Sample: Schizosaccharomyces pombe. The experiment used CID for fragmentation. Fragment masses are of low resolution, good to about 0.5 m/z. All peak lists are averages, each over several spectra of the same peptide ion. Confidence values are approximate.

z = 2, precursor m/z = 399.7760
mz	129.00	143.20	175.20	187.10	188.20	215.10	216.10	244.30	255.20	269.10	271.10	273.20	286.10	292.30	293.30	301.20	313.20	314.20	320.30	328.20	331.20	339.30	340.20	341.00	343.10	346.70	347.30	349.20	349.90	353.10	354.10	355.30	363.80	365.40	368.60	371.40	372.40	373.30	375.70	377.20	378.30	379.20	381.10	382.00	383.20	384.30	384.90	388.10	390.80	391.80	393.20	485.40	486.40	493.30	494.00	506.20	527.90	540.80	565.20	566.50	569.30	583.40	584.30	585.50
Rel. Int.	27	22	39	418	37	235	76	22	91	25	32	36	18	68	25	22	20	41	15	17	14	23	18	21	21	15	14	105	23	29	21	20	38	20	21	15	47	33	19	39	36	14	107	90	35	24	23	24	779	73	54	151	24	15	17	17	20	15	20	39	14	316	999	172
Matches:
1) TIVLKPK (strong, 95%)
Mods: none
Chemical formula: C38H71N9O9
Theoretical neutral mass: 797.5375 Da
Bonds covered: 5 of 6
Order not shown by the fragments: P6-K7
Assignments: 187.10 a2 | 215.10 b2 | 244.30 y2 | 314.20 b3 | 349.20 y6 2+ | 372.40 y3 | 390.80 precursor-H2O 2+ | 485.40 y4 | 486.40 y4 13C | 584.30 y5